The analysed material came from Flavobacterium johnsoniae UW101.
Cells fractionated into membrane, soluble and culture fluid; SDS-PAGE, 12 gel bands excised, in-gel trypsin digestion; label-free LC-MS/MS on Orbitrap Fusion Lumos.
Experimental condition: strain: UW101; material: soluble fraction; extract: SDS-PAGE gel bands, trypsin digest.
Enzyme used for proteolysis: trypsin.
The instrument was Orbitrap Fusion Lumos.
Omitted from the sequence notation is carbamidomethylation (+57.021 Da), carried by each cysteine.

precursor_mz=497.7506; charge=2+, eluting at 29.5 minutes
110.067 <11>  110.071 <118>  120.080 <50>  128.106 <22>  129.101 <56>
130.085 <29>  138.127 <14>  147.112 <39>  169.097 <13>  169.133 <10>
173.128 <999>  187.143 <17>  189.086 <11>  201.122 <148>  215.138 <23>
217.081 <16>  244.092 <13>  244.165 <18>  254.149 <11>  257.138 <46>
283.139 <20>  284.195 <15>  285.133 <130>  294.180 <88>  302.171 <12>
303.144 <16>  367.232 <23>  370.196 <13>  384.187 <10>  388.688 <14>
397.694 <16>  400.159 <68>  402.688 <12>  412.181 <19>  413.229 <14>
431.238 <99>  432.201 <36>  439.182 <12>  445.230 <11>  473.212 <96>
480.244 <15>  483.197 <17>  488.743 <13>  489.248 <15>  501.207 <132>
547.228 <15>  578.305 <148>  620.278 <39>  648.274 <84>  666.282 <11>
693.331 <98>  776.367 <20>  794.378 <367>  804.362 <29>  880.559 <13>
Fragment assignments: y1 +K (147.112); y2 +F (294.180); y3 +H (431.238); y4 +F (578.305); y5 +D (693.331); y6 +T (794.378); y6++ (397.694); b2 +SL (201.122); b3 +T (302.171); y1-H2O (129.101); y1-NH3 (130.085); y3-H2O (413.229); y6-H2O (776.367); y6-H2O++ (388.688); y7-H2O++ (445.230); a2 (173.128); precursor-H2O++ (488.743); internal-LT-CO (187.143); internal-TD-CO (189.086); internal-LT (215.138); internal-TD (217.081); internal-FH-CO (257.138); internal-FH (285.133); internal-DFH (400.159); internal-FHF (432.201); internal-TDFH (501.207); internal-DFHF (547.228); H immonium (110.071); F immonium (120.080); precursor-H2O++ isotope (489.248)
Potential peptides:
1. SLTDFHFK 99%
Formula: C47H67N11O13
Calculated monoisotopic mass: 993.4920 Da
Precursor mass error: -5.4 ppm
Bonds covered: 6 of 7
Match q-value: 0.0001
Protein's organism: Flavobacterium johnsoniae
Measured neutral mass: 993.487 Da